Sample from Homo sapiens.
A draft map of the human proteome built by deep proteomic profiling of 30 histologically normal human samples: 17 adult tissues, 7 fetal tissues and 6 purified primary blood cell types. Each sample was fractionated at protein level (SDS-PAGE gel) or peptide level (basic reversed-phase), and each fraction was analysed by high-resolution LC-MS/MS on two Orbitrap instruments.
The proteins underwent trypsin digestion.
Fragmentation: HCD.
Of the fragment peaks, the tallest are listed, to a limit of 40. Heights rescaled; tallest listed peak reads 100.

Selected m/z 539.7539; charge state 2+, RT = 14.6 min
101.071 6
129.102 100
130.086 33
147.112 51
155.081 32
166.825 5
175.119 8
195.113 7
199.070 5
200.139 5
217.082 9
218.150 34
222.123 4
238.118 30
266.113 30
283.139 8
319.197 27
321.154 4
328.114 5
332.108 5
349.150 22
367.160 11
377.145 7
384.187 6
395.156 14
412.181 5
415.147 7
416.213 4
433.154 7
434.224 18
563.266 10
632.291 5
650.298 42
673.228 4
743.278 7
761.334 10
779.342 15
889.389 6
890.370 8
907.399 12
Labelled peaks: 147.11 [y1 +K] | 218.15 [y2 +A] | 319.20 [y3 +T] | 434.22 [y4 +D] | 563.27 [y5 +E] | 650.30 [y6 +S] | 779.34 [y7 +E] | 907.40 [y8 +Q] | 129.10 [y1-H2O] | 130.09 [y1-NH3] | 200.14 [y2-H2O] | 416.21 [y4-H2O] | 632.29 [y6-H2O] | 761.33 [y7-H2O] | 889.39 [y8-H2O] | 890.37 [y8-NH3] | 283.14 [b2-NH3] | 412.18 [b3-NH3] | 743.28 [b6-NH3] | 199.07 [int. ES-H2O] | 217.08 [int. ES] | 332.11 [int. SED] | 433.15 [int. SEDT] | 101.07 [imm(Q)]
Candidate peptides:
1. (+43.01)-KQESEDTAK, probability 99%
Modifications: carbamylation on the N-terminus | Chemical formula: C42H71N13O20 | Calculated mass: 1077.4938 Da | Error: -0.5 ppm | Intensity explained: 69% | From protein: Tyrosine-protein phosphatase non-receptor type 6 (PTPN6, P29350) | Location: 233-241 | Taxon: Homo sapiens | Observed mass: 1077.493 Da | Residues the ladder does not order: none